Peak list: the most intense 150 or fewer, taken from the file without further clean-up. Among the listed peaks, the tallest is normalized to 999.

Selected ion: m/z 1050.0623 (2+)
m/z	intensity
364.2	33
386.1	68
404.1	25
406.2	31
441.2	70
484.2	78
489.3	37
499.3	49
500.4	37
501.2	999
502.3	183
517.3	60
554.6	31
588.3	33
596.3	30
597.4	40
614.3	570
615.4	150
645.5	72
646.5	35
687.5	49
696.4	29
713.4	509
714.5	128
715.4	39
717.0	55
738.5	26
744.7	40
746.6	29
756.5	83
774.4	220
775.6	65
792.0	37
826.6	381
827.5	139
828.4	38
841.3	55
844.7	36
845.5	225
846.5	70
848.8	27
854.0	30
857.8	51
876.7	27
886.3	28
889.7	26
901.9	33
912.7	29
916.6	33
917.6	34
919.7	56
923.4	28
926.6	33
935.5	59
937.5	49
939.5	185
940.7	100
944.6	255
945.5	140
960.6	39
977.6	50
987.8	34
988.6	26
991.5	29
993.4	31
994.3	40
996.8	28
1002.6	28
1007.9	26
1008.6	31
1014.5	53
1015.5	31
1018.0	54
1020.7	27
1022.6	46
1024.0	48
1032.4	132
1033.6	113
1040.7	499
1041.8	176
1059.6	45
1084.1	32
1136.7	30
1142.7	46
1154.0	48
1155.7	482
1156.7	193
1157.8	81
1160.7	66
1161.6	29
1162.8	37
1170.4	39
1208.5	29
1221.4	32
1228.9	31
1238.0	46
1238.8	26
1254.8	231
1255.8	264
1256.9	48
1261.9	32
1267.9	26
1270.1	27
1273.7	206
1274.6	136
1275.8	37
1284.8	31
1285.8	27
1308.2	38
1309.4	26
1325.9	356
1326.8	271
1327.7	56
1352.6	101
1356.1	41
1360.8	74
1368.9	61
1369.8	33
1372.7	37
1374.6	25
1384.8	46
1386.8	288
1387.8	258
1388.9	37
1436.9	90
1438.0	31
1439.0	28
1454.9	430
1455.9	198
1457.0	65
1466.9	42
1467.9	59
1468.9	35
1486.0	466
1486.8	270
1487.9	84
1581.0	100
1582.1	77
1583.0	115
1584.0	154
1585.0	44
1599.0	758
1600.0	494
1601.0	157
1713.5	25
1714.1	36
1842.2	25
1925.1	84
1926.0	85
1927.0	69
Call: GGISAMKEAVDTLIVIPNDR
Certainty: confident, 99%
Theoretical neutral mass: 2098.1092 Da; Precursor error: +0.4 ppm; Intensity explained: 73%; Bond coverage: 12 of 19; Protein: Cell division protein FtsZ (ftsZ, P17865); Residues: 149-168; Measured neutral mass: 2098.110 Da; Specificity: one end was not made by the enzyme
Peak identities:
489.3: a6+
499.3: b6-H2O+
501.2: y4+
502.3: y4+ 13C
517.3: b6+
597.4: y5-NH3+
614.3: y5+
615.4: y5+ 13C
645.5: b7+
646.5: b7+ 13C
696.4: y6-NH3+
713.4: y6+
714.5: y6+ 13C
756.5: b8-H2O+
774.4: b8+
775.6: b8+ 13C
826.6: y7+
845.5: b9+
846.5: b9+ 13C
926.6: b10-H2O+
939.5: y8+
940.7: y8+ 13C
944.6: b10+
945.5: b10+ 13C
1022.6: y9-H2O+
1040.7: y9+
1041.8: y9+ 13C
1059.6: b11+
1142.7: b12-H2O+
1155.7: y10+
1156.7: y10+ 13C
1160.7: b12+
1161.6: b12+ 13C
1254.8: y11+
1255.8: b13-H2O+
1256.9: b13-H2O+ 13C
1273.7: b13+
1274.6: b13+ 13C
1325.9: y12+
1326.8: y12+ 13C
1368.9: b14-H2O+
1386.8: b14+
1387.8: b14+ 13C
1436.9: y13-H2O+
1438.0: y13-H2O+ 13C
1454.9: y13+
1455.9: y13+ 13C
1467.9: b15-H2O+
1486.0: b15+
1486.8: b15+ 13C
1581.0: b16-H2O+
1582.1: b16-H2O+ 13C
1583.0: y14+
1599.0: b16+
1600.0: b16+ 13C
1925.1: b19+
1926.0: b19+ 13C

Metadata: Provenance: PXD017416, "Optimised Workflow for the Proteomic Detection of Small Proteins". Source species: Bacillus subtilis subsp. subtilis str. 168. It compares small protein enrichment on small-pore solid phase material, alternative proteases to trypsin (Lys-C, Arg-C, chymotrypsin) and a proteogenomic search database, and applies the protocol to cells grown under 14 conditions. The sample: strain: 168 trp+; material: cells (intracellular proteins); extract: Arg-C digest; method: LTQ Orbitrap Elite, CID. Enzyme used for proteolysis: trypsin. The peptide ions were fragmented by CID. The fragment scans are low resolution (about ±0.5 m/z).